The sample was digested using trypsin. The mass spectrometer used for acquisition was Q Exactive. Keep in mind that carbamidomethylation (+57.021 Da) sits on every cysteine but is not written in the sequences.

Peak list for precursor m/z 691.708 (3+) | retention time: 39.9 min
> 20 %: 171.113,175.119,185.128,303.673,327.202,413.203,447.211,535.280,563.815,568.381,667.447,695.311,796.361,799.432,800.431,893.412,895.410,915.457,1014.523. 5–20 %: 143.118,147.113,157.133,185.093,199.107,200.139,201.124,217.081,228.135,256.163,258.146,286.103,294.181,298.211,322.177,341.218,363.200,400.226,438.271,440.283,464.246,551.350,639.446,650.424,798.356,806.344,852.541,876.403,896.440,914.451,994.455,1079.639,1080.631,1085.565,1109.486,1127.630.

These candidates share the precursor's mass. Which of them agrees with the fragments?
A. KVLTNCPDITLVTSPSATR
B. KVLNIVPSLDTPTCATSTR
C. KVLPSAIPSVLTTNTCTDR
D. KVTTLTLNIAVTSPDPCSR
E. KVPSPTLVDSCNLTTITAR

(B)
Matching b and y ions: 1 for A, 13 for B, 1 for C, 1 for D and 1 for E.

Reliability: 0.99
Assignments: 175.119 = y1, 363.200 = y3, 464.246 = y4, 535.280 = y5, 695.311 = y6, 796.361 = y7, 893.412 = y8, 447.211 = y8(2+), 994.455 = y9, 1109.486 = y10, 568.381 = b5, 667.447 = b6, 1079.639 = b10, 438.271 = b4-17, 551.350 = b5-17, 650.424 = b6-17, 171.113 = int(TP-28), 185.093 = int(PS), 199.107 = int(TP), 200.139 = int(LN-28), 201.124 = int(SL), 217.081 = int(DT), 228.135 = int(LN), 327.202 = int(VLN), 341.218 = int(LNI), 413.203 = int(PSLD), 440.283 = int(VLNI)